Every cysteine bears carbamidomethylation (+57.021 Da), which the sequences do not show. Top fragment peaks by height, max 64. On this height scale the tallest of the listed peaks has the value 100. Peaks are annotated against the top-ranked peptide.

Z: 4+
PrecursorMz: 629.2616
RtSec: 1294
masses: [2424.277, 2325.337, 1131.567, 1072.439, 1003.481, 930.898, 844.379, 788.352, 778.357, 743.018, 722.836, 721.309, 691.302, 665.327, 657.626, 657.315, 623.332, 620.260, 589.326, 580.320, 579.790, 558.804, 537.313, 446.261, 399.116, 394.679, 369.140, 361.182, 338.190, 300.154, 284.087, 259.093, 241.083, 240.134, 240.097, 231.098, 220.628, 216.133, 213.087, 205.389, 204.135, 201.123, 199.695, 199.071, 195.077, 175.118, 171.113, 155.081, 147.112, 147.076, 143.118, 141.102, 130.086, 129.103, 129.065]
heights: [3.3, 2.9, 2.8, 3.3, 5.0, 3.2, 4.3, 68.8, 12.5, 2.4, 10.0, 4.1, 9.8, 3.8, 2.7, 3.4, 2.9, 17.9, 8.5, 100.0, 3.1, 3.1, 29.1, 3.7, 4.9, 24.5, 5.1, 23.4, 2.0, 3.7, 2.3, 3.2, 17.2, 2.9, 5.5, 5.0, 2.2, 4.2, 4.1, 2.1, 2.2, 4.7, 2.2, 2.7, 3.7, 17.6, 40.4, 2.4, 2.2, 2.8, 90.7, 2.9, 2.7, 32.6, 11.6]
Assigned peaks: 175.118 -> y1 | 361.182 -> y3 | 620.260 -> y6 | 691.302 -> y7 | 788.352 -> y8 | 394.679 -> y8++ | 1003.481 -> y10 | 1131.567 -> y11 | 171.113 -> b2 | 300.154 -> b3 | 665.327 -> y13-H3PO4++ | 722.836 -> y14-H3PO4++ | 844.379 -> y16-H3PO4++ | 143.118 -> a2 | 129.065 -> int(AG) | 216.133 -> int(KS) | 231.098 -> int(EE-CO) | 241.083 -> int(EE-H2O) | 259.093 -> int(EE)
Leading candidate: AVEEQGDDQDS[Phospho]EKSKPAGSDGER, probability 0.98
Mods: phosphorylation on S11
Bonds covered: 9 of 22
Protein match: Heterogeneous nuclear ribonucleoprotein U-like protein 2 (Hnrnpul2, Q00PI9)
Protein's organism: Mus musculus
Neutral mass: 2513.017 Da
Order not shown by the fragments: A1-V2, E4-E12, S14-K15, G18-D20, G21-E22

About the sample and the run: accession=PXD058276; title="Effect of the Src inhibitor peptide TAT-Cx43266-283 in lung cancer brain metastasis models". Organism of origin: Mus musculus. Peptides were produced with trypsin as the protease. Which instrument? Q Exactive.